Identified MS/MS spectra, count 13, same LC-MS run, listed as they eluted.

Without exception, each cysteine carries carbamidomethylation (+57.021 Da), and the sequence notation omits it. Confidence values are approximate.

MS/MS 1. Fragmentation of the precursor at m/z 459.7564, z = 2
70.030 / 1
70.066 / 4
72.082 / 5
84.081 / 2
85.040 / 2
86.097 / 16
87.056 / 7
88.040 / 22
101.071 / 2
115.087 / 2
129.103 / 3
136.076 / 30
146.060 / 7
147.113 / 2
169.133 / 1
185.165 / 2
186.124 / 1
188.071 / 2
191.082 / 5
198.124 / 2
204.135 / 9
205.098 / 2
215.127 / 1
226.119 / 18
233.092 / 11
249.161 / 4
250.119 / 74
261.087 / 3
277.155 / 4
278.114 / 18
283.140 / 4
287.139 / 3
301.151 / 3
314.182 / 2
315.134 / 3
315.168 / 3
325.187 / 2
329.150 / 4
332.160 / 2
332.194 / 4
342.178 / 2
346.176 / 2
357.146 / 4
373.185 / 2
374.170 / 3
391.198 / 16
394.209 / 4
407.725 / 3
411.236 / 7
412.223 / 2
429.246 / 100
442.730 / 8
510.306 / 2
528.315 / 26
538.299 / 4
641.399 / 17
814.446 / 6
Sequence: NYLVPQGK
Estimated confidence: 99%
Monoisotopic mass: 917.4971 Da | Mass error: +1.3 ppm
Explained peaks: 147.113 y1, 204.135 y2, 332.194 y3, 429.246 y4, 215.127 y4 2+, 528.315 y5, 641.399 y6, 278.114 b2, 391.198 b3, 129.103 y1-H2O, 186.124 y2-H2O, 314.182 y3-H2O, 315.168 y3-NH3, 411.236 y4-H2O, 412.223 y4-NH3, 261.087 b2-NH3, 373.185 b3-H2O, 374.170 b3-NH3, 87.056 a1, 250.119 a2, 198.124 internal PQ-CO, 226.119 internal PQ, 249.161 internal YL-CO, 277.155 internal YL, 283.140 internal PQG, 325.187 internal VPQ, 70.066 imm(P), 72.082 imm(V), 84.081 imm(K-NH3), 86.097 imm(L/I), 101.071 imm(Q), 136.076 imm(Y)

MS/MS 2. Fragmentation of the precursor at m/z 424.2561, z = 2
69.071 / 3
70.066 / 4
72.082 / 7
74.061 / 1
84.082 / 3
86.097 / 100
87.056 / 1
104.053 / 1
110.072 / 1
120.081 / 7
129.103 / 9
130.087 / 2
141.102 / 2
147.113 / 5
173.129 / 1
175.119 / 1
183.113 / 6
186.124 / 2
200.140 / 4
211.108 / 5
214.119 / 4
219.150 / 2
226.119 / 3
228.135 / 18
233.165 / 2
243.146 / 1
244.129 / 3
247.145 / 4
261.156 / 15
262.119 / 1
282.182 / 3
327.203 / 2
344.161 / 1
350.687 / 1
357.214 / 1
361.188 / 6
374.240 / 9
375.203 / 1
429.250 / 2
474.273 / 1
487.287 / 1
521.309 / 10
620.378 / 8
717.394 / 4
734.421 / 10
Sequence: INVFLNK
Estimated confidence: 99%
Monoisotopic mass: 846.4963 Da | Mass error: +1.5 ppm
Explained peaks: 147.113 y1, 261.156 y2, 374.240 y3, 521.309 y4, 620.378 y5, 734.421 y6, 228.135 b2, 327.203 b3, 474.273 b4, 129.103 y1-H2O, 130.087 y1-NH3, 243.146 y2-H2O, 244.129 y2-NH3, 357.214 y3-NH3, 717.394 y6-NH3, 211.108 b2-NH3, 200.140 a2, 186.124 internal NV-CO, 214.119 internal NV, 219.150 internal VF-CO, 247.145 internal VF, 361.188 internal NVF, 375.203 internal FLN, 72.082 imm(V), 84.082 imm(K-NH3), 86.097 imm(L/I), 87.056 imm(N), 120.081 imm(F)

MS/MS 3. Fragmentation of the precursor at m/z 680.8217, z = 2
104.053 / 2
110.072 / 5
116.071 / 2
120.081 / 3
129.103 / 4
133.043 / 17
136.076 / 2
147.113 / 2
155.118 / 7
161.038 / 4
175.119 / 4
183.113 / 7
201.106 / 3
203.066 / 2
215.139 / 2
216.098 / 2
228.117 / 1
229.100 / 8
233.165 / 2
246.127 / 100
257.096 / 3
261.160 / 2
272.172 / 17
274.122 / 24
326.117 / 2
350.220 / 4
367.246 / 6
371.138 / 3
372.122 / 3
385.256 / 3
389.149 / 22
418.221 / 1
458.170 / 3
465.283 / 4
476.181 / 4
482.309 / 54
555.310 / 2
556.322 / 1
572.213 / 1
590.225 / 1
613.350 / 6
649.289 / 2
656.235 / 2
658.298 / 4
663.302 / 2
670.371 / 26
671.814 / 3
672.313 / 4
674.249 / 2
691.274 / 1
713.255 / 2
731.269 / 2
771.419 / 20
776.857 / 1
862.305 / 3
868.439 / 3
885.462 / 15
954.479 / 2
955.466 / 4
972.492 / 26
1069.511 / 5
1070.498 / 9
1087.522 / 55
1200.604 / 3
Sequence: CLDSNTGMPIRP
Estimated confidence: 99%
Monoisotopic mass: 1359.6275 Da | Mass error: +1.0 ppm
Explained peaks: 116.071 y1, 272.172 y2, 385.256 y3, 482.309 y4, 613.350 y5, 670.371 y6, 771.419 y7, 885.462 y8, 972.492 y9, 1087.522 y10, 1200.604 y11, 274.122 b2, 389.149 b3, 476.181 b4, 590.225 b5, 691.274 b6, 367.246 y3-H2O, 465.283 y4-NH3, 868.439 y8-NH3, 954.479 y9-H2O, 955.466 y9-NH3, 1069.511 y10-H2O, 1070.498 y10-NH3, 371.138 b3-H2O, 458.170 b4-H2O, 572.213 b5-H2O, 674.249 b6-NH3, 731.269 b7-NH3, 862.305 b8-NH3, 133.043 a1, 246.127 a2, 671.814 parent-H2O 2+, 672.313 parent-NH3 2+, 201.106 internal MP-CO, 203.066 internal DS, 216.098 internal NT, 229.100 internal MP, 104.053 imm(M)

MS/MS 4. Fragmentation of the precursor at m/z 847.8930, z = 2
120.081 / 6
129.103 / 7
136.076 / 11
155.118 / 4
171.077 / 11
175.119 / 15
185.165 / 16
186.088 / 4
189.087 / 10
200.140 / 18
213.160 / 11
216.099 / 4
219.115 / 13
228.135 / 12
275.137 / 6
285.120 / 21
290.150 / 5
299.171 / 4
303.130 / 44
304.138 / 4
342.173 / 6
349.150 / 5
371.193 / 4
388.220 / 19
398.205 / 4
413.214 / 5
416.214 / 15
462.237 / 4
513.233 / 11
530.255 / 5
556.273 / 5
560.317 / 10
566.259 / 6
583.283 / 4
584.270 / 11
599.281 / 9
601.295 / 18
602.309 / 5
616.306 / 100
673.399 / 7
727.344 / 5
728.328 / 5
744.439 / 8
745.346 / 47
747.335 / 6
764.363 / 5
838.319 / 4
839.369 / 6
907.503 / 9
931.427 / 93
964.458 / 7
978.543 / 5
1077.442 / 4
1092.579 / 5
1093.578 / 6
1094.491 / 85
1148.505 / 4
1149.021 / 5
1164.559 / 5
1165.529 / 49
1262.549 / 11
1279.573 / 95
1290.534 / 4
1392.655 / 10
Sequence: STNINAYWEPNTER
Estimated confidence: 99%
Monoisotopic mass: 1693.7696 Da | Mass error: +1.1 ppm
Explained peaks: 175.119 y1, 616.306 y5, 745.346 y6, 931.427 y7, 1094.491 y8, 1165.529 y9, 1279.573 y10, 1392.655 y11, 189.087 b2, 303.130 b3, 416.214 b4, 530.255 b5, 601.295 b6, 764.363 b7, 599.281 y5-NH3, 727.344 y6-H2O, 728.328 y6-NH3, 1148.505 y9-NH3, 1262.549 y10-NH3, 171.077 b2-H2O, 285.120 b3-H2O, 398.205 b4-H2O, 513.233 b5-NH3, 584.270 b6-NH3, 747.335 b7-NH3, 275.137 a3, 388.220 a4, 186.088 internal NA, 200.140 internal NI-CO, 216.099 internal TN, 228.135 internal NI, 299.171 internal INA, 342.173 internal NIN, 349.150 internal NAY, 413.214 internal NINA, 462.237 internal INAY, 136.076 imm(Y), 304.138 b3 isotope

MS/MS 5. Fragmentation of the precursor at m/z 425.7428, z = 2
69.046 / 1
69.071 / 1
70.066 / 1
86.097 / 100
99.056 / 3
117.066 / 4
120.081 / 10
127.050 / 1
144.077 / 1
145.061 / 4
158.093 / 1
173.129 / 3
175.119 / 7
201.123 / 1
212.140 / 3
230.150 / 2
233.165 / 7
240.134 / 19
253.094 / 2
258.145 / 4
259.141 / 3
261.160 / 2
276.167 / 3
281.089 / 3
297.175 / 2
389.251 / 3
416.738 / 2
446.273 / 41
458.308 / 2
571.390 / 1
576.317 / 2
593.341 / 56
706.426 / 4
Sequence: GSIFGLTR
Estimated confidence: 99%
Monoisotopic mass: 849.4709 Da | Mass error: +0.2 ppm
Explained peaks: 175.119 y1, 276.167 y2, 389.251 y3, 446.273 y4, 593.341 y5, 297.175 y5 2+, 706.426 y6, 145.061 b2, 258.145 b3, 158.093 y1-NH3, 259.141 y2-NH3, 576.317 y5-NH3, 127.050 b2-H2O, 240.134 b3-H2O, 117.066 a2, 230.150 a3, 416.738 parent-H2O 2+, 173.129 internal SI-CO, 201.123 internal SI, 233.165 internal IF-CO, 261.160 internal IF, 86.097 imm(L/I), 120.081 imm(F)

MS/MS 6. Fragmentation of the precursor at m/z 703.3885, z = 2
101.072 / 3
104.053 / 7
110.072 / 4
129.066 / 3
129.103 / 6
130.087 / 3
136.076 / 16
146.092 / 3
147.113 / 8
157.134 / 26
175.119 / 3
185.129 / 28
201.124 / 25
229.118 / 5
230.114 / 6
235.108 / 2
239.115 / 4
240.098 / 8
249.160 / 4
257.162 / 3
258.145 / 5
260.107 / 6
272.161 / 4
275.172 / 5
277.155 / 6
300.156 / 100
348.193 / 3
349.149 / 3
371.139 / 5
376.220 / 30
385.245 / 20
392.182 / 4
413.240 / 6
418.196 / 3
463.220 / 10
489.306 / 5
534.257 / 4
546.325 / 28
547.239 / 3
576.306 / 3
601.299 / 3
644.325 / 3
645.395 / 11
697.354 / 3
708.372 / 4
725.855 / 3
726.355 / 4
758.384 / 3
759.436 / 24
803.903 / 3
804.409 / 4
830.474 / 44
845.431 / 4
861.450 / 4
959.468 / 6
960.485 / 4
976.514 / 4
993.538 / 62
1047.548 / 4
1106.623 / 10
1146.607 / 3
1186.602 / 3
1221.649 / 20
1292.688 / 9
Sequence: IADIYANVGITQK
Estimated confidence: 99%
Monoisotopic mass: 1404.7613 Da | Mass error: +0.8 ppm
Explained peaks: 147.113 y1, 275.172 y2, 376.220 y3, 489.306 y4, 546.325 y5, 645.395 y6, 759.436 y7, 830.474 y8, 993.538 y9, 1106.623 y10, 1221.649 y11, 1292.688 y12, 185.129 b2, 300.156 b3, 413.240 b4, 576.306 b5, 129.103 y1-H2O, 130.087 y1-NH3, 257.162 y2-H2O, 258.145 y2-NH3, 976.514 y9-NH3, 157.134 a2, 272.161 a3, 385.245 a4, 201.124 internal DI-CO, 229.118 internal DI, 230.114 internal TQ, 235.108 internal YA, 249.160 internal IY-CO, 277.155 internal IY, 348.193 internal IYA, 349.149 internal YAN, 392.182 internal DIY, 463.220 internal ADIY, 101.072 imm(Q), 136.076 imm(Y)

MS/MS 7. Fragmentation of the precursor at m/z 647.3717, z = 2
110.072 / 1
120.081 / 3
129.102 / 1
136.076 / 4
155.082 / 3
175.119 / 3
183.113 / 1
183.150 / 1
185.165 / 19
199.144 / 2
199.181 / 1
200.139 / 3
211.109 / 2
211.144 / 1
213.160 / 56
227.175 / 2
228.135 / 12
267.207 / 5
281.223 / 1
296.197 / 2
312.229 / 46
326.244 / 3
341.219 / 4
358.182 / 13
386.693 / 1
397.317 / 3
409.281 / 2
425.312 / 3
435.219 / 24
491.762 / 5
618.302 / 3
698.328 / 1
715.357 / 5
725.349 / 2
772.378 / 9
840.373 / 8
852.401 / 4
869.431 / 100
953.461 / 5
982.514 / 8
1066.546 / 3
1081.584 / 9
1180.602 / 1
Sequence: IVVLPGPPSQMR
Estimated confidence: 99%
Monoisotopic mass: 1292.7275 Da | Mass error: +1.1 ppm
Explained peaks: 175.119 y1, 618.302 y5, 715.357 y6, 358.182 y6 2+, 772.378 y7, 386.693 y7 2+, 869.431 y8, 435.219 y8 2+, 982.514 y9, 491.762 y9 2+, 1081.584 y10, 213.160 b2, 312.229 b3, 425.312 b4, 698.328 y6-NH3, 852.401 y8-NH3, 185.165 a2, 397.317 a4, 155.082 internal PG, 183.150 internal LP-CO, 199.144 internal VV, 211.144 internal LP, 409.281 internal VVLP
Probably mixed in: INLLDSNEFTK [z=2] - 228.135 b2, 341.219 b3, 725.349 y6, 840.373 y7, 953.461 y8, 1066.546 y9, 1180.602 y10

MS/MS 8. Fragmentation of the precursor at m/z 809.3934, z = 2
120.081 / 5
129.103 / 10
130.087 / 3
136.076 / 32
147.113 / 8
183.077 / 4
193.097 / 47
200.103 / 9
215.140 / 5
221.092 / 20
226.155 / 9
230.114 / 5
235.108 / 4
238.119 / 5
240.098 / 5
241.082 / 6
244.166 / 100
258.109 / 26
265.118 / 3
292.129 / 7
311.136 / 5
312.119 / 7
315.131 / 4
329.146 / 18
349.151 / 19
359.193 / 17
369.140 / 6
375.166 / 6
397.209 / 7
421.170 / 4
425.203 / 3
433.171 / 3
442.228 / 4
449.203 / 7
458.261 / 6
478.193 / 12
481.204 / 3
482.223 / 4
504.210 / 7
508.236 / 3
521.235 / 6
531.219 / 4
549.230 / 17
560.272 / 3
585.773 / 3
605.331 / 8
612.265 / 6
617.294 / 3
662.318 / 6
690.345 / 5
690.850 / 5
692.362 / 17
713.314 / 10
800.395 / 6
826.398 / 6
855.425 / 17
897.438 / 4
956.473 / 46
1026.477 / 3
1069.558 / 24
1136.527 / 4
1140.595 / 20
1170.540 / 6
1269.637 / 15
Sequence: GYQEAITYSFVDPK
Estimated confidence: 99%
Monoisotopic mass: 1616.7722 Da | Mass error: +0.0 ppm
Explained peaks: 147.113 y1, 244.166 y2, 359.193 y3, 458.261 y4, 605.331 y5, 692.362 y6, 855.425 y7, 956.473 y8, 1069.558 y9, 1140.595 y10, 1269.637 y11, 221.092 b2, 349.151 b3, 478.193 b4, 549.230 b5, 662.318 b6, 129.103 y1-H2O, 130.087 y1-NH3, 226.155 y2-H2O, 690.345 y12-H2O 2+, 531.219 b5-H2O, 193.097 a2, 521.235 a5, 800.395 parent-H2O 2+, 215.140 internal IT, 230.114 internal QE-CO, 235.108 internal SF, 240.098 internal QE-H2O, 258.109 internal QE, 265.118 internal TY, 292.129 internal YQ, 311.136 internal QEA-H2O, 329.146 internal QEA, 421.170 internal YQE, 442.228 internal QEAI, 449.203 internal SFVD, 120.081 imm(F), 136.076 imm(Y), 690.850 y12-H2O 2+ isotope

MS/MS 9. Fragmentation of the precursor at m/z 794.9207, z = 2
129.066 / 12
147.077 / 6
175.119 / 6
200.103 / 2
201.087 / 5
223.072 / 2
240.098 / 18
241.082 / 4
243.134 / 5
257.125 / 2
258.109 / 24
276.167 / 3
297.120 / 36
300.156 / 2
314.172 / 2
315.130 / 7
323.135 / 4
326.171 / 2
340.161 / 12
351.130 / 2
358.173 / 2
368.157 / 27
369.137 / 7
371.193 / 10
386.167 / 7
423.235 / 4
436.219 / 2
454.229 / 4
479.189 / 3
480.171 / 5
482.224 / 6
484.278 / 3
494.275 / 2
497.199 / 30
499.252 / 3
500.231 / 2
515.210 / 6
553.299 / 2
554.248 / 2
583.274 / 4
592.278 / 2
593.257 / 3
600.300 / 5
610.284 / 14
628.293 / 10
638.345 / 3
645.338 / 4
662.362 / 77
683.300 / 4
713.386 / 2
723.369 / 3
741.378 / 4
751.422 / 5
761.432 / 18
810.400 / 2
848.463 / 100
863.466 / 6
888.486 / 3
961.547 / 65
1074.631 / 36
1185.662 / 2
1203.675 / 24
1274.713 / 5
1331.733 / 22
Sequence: EQGAELISVPAAFTR
Estimated confidence: 99%
Monoisotopic mass: 1587.8257 Da | Mass error: +0.7 ppm
Explained peaks: 175.119 y1, 276.167 y2, 423.235 y3, 494.275 y4, 662.362 y6, 761.432 y7, 848.463 y8, 961.547 y9, 1074.631 y10, 1203.675 y11, 1274.713 y12, 1331.733 y13, 258.109 b2, 315.130 b3, 386.167 b4, 515.210 b5, 628.293 b6, 741.378 b7, 645.338 y6-NH3, 1185.662 y11-H2O, 240.098 b2-H2O, 241.082 b2-NH3, 297.120 b3-H2O, 368.157 b4-H2O, 369.137 b4-NH3, 497.199 b5-H2O, 610.284 b6-H2O, 723.369 b7-H2O, 810.400 b8-H2O, 358.173 a4, 600.300 a6, 713.386 a7, 129.066 internal GA, 201.087 internal AE, 243.134 internal EL, 257.125 internal QGA, 314.172 internal AEL, 371.193 internal GAEL

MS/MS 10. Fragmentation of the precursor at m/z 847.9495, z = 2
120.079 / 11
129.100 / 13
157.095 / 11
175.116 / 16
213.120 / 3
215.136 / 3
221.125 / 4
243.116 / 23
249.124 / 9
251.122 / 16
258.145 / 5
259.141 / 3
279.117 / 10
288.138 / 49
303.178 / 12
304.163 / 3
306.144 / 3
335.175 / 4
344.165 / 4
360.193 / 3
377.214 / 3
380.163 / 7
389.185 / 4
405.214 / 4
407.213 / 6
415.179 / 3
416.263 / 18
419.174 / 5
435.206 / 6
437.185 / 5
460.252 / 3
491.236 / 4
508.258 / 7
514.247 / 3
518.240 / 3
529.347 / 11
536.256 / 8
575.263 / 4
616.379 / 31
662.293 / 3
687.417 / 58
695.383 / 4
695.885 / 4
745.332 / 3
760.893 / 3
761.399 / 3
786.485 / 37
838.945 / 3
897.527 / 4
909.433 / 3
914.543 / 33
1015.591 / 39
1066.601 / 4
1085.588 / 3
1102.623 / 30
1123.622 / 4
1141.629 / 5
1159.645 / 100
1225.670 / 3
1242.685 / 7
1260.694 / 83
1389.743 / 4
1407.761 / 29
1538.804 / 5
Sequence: GVMFTGSTQVASLLQR
Estimated confidence: 99%
Monoisotopic mass: 1693.8821 Da | Mass error: +1.4 ppm
Explained peaks: 303.178 y2, 416.263 y3, 529.347 y4, 616.379 y5, 687.417 y6, 786.485 y7, 914.543 y8, 1015.591 y9, 1102.623 y10, 1159.645 y11, 1260.694 y12, 1407.761 y13, 1538.804 y14, 288.138 b3, 435.206 b4, 536.256 b5, 1085.588 y10-NH3, 1141.629 y11-H2O, 1242.685 y12-H2O, 1389.743 y13-H2O, 695.383 y13-H2O 2+, 760.893 y14-H2O 2+, 761.399 y14-NH3 2+, 518.240 b5-H2O, 575.263 b6-H2O, 662.293 b7-H2O, 407.213 a4, 508.258 a5, 838.945 parent-H2O 2+, 221.125 internal FT-CO, 249.124 internal FT, 251.122 internal MF-CO, 258.145 internal VAS, 279.117 internal MF, 306.144 internal FTG, 380.163 internal MFT, 437.185 internal MFTG, 120.079 imm(F), 695.885 y13-H2O 2+ isotope

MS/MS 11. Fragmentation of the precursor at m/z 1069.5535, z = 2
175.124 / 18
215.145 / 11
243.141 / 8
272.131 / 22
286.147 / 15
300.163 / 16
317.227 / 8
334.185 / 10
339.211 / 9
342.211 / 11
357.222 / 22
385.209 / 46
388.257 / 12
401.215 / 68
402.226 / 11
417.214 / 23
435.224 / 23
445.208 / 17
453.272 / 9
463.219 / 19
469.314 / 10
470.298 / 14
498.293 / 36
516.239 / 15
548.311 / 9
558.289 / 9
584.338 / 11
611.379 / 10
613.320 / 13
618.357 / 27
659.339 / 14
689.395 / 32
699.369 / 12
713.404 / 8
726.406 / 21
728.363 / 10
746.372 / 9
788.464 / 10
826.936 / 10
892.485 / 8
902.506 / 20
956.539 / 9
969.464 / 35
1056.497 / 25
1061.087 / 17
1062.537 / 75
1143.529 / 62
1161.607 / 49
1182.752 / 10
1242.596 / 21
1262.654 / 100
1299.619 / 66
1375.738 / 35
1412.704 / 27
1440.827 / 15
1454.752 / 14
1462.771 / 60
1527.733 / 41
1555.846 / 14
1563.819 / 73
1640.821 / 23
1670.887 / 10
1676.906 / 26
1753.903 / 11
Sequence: IDGVLLDLGVSSPQLDDPER
Estimated confidence: 99%
Monoisotopic mass: 2137.0903 Da | Mass error: +1.0 ppm
Explained peaks: 401.215 y3, 516.239 y4, 969.464 y8, 1056.497 y9, 1143.529 y10, 1242.596 y11, 1299.619 y12, 1412.704 y13, 1527.733 y14, 1640.821 y15, 1753.903 y16, 385.209 b4, 498.293 b5, 611.379 b6, 726.406 b7, 286.147 y2-H2O, 470.298 a5

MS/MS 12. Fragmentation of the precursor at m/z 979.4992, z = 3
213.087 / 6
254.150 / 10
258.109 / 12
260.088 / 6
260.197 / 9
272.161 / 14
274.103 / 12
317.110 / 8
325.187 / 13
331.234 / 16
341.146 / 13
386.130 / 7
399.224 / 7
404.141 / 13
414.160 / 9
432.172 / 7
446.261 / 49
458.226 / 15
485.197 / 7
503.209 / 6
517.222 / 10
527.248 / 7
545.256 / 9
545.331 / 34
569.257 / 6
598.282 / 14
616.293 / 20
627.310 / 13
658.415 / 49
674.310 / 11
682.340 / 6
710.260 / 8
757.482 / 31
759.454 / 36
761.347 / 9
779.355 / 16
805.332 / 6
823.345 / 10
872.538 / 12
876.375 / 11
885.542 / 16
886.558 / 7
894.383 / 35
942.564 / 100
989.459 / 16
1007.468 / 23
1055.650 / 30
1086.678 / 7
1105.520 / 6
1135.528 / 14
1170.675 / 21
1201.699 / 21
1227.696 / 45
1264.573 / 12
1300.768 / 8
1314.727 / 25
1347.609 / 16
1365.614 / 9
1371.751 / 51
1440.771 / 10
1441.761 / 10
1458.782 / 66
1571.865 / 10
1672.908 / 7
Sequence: ALSADSAYDIQETLSGSGDLGQVLVDAIK
Estimated confidence: 99%
Monoisotopic mass: 2935.4662 Da | Mass error: +3.2 ppm
Explained peaks: 260.197 y2, 331.234 y3, 446.261 y4, 545.331 y5, 658.415 y6, 757.482 y7, 885.542 y8, 942.564 y9, 1055.650 y10, 1170.675 y11, 1227.696 y12, 1314.727 y13, 1371.751 y14, 1458.782 y15, 1571.865 y16, 1672.908 y17, 272.161 b3, 458.226 b5, 545.256 b6, 616.293 b7, 779.355 b8, 894.383 b9, 1007.468 b10, 1135.528 b11, 1264.573 b12, 1365.614 b13, 1440.771 y15-H2O, 1441.761 y15-NH3, 254.150 b3-H2O, 325.187 b4-H2O, 527.248 b6-H2O, 598.282 b7-H2O, 761.347 b8-H2O, 876.375 b9-H2O, 989.459 b10-H2O, 1347.609 b13-H2O, 258.109 internal QE, 260.088 internal SGD, 274.103 internal SAD, 317.110 internal GSGD, 399.224 internal LVDA, 886.558 y8 isotope

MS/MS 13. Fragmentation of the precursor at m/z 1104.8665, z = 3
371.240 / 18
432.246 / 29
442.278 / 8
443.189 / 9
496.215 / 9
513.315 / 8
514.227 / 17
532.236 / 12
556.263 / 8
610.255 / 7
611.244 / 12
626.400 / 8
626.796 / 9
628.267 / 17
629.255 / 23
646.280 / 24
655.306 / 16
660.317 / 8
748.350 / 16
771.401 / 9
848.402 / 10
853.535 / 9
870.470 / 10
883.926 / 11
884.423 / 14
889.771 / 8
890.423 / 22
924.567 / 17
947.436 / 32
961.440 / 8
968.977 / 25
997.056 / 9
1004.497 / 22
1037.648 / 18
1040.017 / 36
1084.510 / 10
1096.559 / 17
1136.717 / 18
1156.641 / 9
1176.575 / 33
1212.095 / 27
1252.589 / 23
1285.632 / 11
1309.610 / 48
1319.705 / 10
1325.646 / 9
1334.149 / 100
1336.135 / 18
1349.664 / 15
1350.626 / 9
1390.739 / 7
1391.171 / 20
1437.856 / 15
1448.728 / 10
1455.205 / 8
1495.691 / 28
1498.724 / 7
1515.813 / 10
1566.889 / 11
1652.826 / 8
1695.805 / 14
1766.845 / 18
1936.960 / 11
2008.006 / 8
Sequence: TAGSSGANPFACIAAGIASLWGPAHGGANEACLR
Estimated confidence: 90%
Monoisotopic mass: 3311.5564 Da | Mass error: +6.4 ppm
Explained peaks: 947.436 y9, 1084.510 y10, 1252.589 y12, 626.796 y12 2+, 1309.610 y13, 655.306 y13 2+, 1495.691 y14, 748.350 y14 2+, 1695.805 y16, 848.402 y16 2+, 1766.845 y17, 883.926 y17 2+, 1936.960 y19, 968.977 y19 2+, 2008.006 y20, 1004.497 y20 2+, 1040.017 y21 2+, 1096.559 y22 2+, 1176.575 y23 2+, 1285.632 y25 2+, 1334.149 y26 2+, 1391.171 y27 2+, 1455.205 y29 2+, 1498.724 y30 2+, 532.236 b7, 646.280 b8, 961.440 b11, 1212.095 b26 2+, 1325.646 y26-NH3 2+, 443.189 b6-H2O, 514.227 b7-H2O, 628.267 b8-H2O, 629.255 b8-NH3, 660.317 internal PFACIA, 884.423 y17 2+ isotope

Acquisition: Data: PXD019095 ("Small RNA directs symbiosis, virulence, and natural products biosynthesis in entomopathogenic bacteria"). The sample was obtained from Photorhabdus laumondii. Protein digestion was performed with trypsin. Acquired on Q Exactive.